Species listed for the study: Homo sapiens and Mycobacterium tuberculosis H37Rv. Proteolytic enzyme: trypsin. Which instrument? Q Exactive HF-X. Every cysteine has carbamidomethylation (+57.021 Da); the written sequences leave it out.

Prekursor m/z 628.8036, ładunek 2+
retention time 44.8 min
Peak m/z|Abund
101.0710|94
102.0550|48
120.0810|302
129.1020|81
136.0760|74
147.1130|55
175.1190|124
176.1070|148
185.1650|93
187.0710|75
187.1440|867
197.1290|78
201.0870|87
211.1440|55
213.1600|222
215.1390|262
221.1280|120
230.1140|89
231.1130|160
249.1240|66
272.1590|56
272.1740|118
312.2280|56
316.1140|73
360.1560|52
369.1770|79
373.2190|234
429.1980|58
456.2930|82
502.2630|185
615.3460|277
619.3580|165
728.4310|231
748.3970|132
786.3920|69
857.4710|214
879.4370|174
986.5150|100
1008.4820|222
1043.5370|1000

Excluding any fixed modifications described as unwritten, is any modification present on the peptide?
None.

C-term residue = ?
Arginine, R.

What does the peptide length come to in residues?
It contains 10 residues.

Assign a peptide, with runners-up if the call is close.
FTEMEYAIPR
Reliability: confident, 99%

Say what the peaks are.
{"102.0550": "imm. E", "120.0810": "imm. F", "136.0760": "imm. Y", "175.1190": "y1", "221.1280": "a2", "231.1130": "b2-H2O", "249.1240": "b2", "272.1740": "y2", "360.1560": "b3-H2O", "456.2930": "y4", "619.3580": "y5", "748.3970": "y6", "879.4370": "y7", "1008.4820": "y8"}
Apparently also in the isolation window: TLGEELLEPTR (2+), giving b2 215.1390, b3 272.1590, y3 373.2190, y4 502.2630, y5 615.3460, y6 728.4310, y7 857.4710, y8 986.5150, y9 1043.5370